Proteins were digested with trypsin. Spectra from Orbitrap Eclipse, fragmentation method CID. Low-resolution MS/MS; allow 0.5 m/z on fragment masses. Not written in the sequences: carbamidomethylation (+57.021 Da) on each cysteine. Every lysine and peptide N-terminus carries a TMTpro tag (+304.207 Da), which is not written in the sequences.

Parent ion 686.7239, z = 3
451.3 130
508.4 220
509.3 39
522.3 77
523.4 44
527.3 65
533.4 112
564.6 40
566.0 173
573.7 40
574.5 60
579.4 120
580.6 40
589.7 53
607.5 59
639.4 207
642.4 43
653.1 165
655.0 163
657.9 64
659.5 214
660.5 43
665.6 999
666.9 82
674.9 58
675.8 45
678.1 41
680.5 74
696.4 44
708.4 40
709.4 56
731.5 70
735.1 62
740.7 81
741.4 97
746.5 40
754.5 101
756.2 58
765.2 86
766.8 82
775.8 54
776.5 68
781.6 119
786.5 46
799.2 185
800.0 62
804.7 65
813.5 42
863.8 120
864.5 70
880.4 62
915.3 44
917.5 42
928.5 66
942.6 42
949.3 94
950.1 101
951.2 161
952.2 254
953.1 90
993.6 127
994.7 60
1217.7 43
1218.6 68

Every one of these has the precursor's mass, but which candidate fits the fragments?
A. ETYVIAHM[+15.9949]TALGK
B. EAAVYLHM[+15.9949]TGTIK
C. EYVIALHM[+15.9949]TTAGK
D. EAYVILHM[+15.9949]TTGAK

Result: C, EYVIALHM[+15.9949]TTAGK. Looking at matched b and y ions, we get 7 for A, 8 for B, 18 for C and 15 for D.

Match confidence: high
Fragment annotation:
ion	m/z
y1 +K	451.3
y2 +G	508.4
y3 +A	579.4
y5 +TT	781.6
y6 +M[+15.9949]	928.5
y7²⁺ +H	533.4
b3 +EYV	696.4
b5 +IA	880.4
b6 +L	993.6
b7²⁺ +H	566.0
b8²⁺ +M[+15.9949]	639.4
b10²⁺ +TT	740.7
b11-H2O²⁺	766.8
y2 iso1	509.3
b6 iso1	994.7